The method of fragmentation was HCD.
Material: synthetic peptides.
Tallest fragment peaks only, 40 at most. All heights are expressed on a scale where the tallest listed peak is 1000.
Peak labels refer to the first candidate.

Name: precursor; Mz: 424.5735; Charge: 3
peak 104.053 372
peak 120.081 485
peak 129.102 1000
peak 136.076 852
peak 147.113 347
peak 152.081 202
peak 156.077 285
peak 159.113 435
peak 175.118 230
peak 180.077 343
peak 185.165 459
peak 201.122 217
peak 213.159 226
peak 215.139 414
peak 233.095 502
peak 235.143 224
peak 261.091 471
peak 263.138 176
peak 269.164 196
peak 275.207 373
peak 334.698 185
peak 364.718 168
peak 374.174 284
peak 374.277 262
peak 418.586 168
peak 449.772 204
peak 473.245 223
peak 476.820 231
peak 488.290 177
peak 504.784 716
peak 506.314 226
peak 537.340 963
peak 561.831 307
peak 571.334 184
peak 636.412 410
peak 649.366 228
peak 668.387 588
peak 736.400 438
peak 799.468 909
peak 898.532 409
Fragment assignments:
* 104.053 = immonium M
* 129.102 = y1-H2O
* 136.076 = immonium Y
* 147.113 = y1
* 185.165 = int(IV-CO)
* 213.159 = int(IV)
* 233.095 = a2
* 235.143 = int(VY-CO)
* 261.091 = b2
* 263.138 = int(VY)
* 275.207 = y2
* 374.174 = b3
* 374.277 = y3
* 449.772 = y7++
* 473.245 = b4
* 506.314 = y8++
* 537.340 = y4
* 561.831 = y9-H2O++
* 636.412 = y5
* 799.468 = y6
* 898.532 = y7
Putative peptide: MEIVYVYVKK
Estimated confidence: 99%
Other contenders: none in contention
Mods: none
Elemental formula: C61H98N12O15S
Calculated mass: 1270.6995 Da
Precursor error: -0.7 ppm
Neutral mass: 1270.699 Da
Order taken from the database: M1-E2